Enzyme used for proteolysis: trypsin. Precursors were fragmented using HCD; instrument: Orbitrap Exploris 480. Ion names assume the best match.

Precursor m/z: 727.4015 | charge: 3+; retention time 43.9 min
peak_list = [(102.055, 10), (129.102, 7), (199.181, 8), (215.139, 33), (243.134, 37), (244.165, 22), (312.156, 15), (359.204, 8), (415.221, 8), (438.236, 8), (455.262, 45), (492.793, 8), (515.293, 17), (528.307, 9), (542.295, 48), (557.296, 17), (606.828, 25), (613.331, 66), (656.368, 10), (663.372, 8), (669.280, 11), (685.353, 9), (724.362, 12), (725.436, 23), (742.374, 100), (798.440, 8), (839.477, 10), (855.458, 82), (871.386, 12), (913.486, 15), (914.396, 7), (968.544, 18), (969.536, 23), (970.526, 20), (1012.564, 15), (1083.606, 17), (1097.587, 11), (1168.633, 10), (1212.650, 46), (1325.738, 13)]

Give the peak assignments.
102.06 = Imm-E | 129.10 = y1-18 | 215.14 = a2 | 243.13 = b2 | 244.17 = y2 | 415.22 = b4 | 438.24 = y4-17 | 455.26 = y4 | 528.31 = b5 | 542.30 = y5 | 606.83 = b11^2+ | 613.33 = y6 | 656.37 = b6 | 663.37 = b12^2+ | 724.36 = y7-18 | 742.37 = y7 | 855.46 = y8 | 968.54 = y9 | 969.54 = y18^2+ | 1012.56 = b9 | 1083.61 = b10 | 1097.59 = y10 | 1168.63 = y11 | 1212.65 = b11 | 1325.74 = b12

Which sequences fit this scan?
1. IETALQKEVAEILEASPNPK - almost certain

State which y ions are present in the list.
y2, y4, y5, y6, y7, y8, y9, y10, y11 and y18.

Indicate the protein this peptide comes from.
UspA domain-containing protein (Celly_3058, F0RDD3, Cellulophaga lytica), residues 65 to 84.

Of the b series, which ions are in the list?
b2, b4, b5, b6, b9, b10, b11 and b12.

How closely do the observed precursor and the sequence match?
Theoretical m/z 727.3985; mass error +4.2 ppm.